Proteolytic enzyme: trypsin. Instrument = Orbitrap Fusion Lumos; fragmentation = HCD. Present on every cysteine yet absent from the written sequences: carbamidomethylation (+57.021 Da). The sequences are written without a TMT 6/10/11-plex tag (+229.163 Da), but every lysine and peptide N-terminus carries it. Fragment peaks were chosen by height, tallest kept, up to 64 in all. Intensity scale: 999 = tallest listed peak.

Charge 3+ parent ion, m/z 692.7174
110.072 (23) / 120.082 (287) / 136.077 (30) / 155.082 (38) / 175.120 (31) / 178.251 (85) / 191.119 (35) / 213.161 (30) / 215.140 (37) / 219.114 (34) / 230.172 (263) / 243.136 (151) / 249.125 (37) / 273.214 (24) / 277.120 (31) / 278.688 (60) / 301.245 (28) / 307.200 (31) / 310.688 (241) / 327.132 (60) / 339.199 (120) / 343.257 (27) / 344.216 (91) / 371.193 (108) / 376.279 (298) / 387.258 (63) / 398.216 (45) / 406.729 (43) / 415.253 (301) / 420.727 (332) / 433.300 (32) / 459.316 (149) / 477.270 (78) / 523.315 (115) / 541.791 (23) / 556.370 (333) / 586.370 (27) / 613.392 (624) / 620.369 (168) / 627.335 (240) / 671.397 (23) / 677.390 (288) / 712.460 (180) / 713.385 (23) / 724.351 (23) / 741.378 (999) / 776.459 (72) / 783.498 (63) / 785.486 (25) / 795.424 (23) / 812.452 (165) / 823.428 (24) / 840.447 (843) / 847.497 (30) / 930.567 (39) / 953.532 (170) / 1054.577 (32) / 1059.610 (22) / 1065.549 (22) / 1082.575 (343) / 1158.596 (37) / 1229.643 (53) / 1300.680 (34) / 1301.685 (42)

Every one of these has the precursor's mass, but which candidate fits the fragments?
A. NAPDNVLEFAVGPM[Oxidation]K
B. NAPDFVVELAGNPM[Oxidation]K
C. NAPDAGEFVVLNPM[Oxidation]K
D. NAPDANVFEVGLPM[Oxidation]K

Best fit: A

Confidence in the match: confident
Matched peaks:
m/z 741.378: b5+
m/z 840.447: b6+
m/z 613.392: y4-CH4SO+
m/z 1082.575: b8+
m/z 556.370: y3-CH4SO+
m/z 415.253: b2+
m/z 376.279: y1+
m/z 677.390: y4+
m/z 120.082: imm F
m/z 230.172: cleaved tag
m/z 310.688: y3++
m/z 627.335: b4+
m/z 712.460: y5-CH4SO+
m/z 953.532: b7+
m/z 620.369: y3+
m/z 812.452: a6+
m/z 243.136: internal-LE
m/z 459.316: y2-CH4SO+
m/z 339.199: y4++
m/z 523.315: y2+
m/z 344.216: b1+
m/z 776.459: y5+
m/z 387.258: a2+
m/z 783.498: y6-CH4SO+
m/z 327.132: internal-PDN
m/z 278.688: y3-CH4SO++
m/z 1229.643: b9+
m/z 1301.685: b10+ isotope
m/z 930.567: y7-CH4SO+
m/z 155.082: internal-GP
m/z 249.125: internal-EF-CO
m/z 215.140: internal-LE-CO
m/z 191.119: internal-FA-CO
m/z 219.114: internal-FA
m/z 1300.680: b10+
m/z 1054.577: a8+
m/z 277.120: internal-EF
m/z 307.200: y4-CH4SO++
m/z 213.161: internal-VL
m/z 847.497: y6+
m/z 823.428: b6-NH3+
m/z 724.351: b5-NH3+
m/z 713.385: a5+
m/z 1059.610: y8-CH4SO+
m/z 1065.549: b8-NH3+